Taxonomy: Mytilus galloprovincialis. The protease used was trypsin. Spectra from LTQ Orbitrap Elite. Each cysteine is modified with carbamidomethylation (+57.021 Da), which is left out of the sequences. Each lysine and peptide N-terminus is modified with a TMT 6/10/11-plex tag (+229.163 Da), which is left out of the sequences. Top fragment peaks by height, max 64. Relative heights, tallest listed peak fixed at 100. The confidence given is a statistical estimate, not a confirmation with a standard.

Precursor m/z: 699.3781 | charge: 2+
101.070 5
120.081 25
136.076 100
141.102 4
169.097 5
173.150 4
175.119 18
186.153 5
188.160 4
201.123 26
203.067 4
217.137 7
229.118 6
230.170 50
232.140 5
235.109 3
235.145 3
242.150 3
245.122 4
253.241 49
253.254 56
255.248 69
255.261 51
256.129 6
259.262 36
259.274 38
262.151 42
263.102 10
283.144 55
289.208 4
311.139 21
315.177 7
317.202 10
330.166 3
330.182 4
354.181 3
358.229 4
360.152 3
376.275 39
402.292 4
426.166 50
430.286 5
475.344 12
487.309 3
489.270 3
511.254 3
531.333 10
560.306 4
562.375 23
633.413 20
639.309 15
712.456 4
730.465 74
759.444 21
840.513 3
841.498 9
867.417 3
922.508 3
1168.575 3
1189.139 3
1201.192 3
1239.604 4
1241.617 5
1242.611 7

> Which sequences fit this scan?
SITIDYVDSR
Certainty: 99%

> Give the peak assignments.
{"y1": 175.119, "y2": 262.151, "y5": 639.309, "y7": 867.417, "b1": 317.202, "b2": 430.286, "b3": 531.333, "b5": 759.444, "b6": 922.508, "y2-NH3": 245.122, "y3-NH3": 360.152, "a1": 289.208, "a2": 402.292, "TID internal": 330.166, "immonium Y": 136.076, "tag ion": 230.170}

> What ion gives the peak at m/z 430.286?
m/z 430.286 corresponds to b2, i.e. the first 2 residues (SI), charge 1+.